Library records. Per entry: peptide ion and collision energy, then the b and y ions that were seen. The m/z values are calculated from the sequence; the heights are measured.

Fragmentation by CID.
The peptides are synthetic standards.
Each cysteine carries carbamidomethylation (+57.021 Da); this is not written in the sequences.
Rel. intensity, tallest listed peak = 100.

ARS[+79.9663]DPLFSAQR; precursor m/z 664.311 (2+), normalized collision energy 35
228.146 4 b2
303.178 6 y2
304.661 2 y5^2
361.203 1 y6^2
374.215 4 y3
395.144 11 b3
409.730 4 y7^2
434.192 7 b7^2
461.247 18 y4
467.243 3 y8^2
477.708 4 b8^2
510.171 43 b4
513.226 1 b9^2
550.742 8 y9^2
577.255 4 b10^2
607.224 31 b5
608.315 17 y5
628.793 21 y10^2
720.308 5 b6
721.399 2 y6
818.452 100 y7
867.376 8 b7
933.479 12 y8
954.408 2 b8
1025.445 3 b9
1100.477 5 y9
1153.504 3 b10

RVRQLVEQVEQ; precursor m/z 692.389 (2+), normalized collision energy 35
276.119 3 y2
327.214 3 b5^2
375.187 7 y3
376.748 5 b6^2
412.278 6 b3
441.269 30 b7^2
503.246 6 y4
505.299 27 b8^2
540.336 25 b4
554.833 23 b9^2
614.338 3 y10^2
619.354 100 b10^2
632.289 2 y5
653.421 6 b5
752.489 4 b6
881.532 11 b7
972.500 3 y8
1009.590 2 b8
1108.659 3 b9
1128.601 2 y9
1227.669 4 y10
1237.701 1 b10

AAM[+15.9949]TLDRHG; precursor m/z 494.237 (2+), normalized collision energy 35
213.098 8 y2
290.117 8 b3
369.199 42 y3
391.165 27 b4
423.200 100 y7^2
456.721 58 b8^2
458.719 38 y8^2
484.226 38 y4
597.310 31 y5
619.276 8 b6
698.358 50 y6
775.377 12 b7
845.393 4 y7

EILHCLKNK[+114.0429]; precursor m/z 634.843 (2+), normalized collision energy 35
243.134 91 b2
261.156 3 y1
356.218 5 b3
388.708 2 y5^2
457.237 2 y6^2
503.294 10 y3
504.768 1 b8^2
570.321 2 y8^2
616.378 24 y4
653.308 2 b5
1026.551 100 y7

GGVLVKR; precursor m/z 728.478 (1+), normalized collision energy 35
214.119 26 b3
303.214 13 y2
327.203 100 b4
402.282 11 y3
426.271 76 b5
515.366 10 y4
554.366 9 b6
614.435 13 y5
671.456 4 y6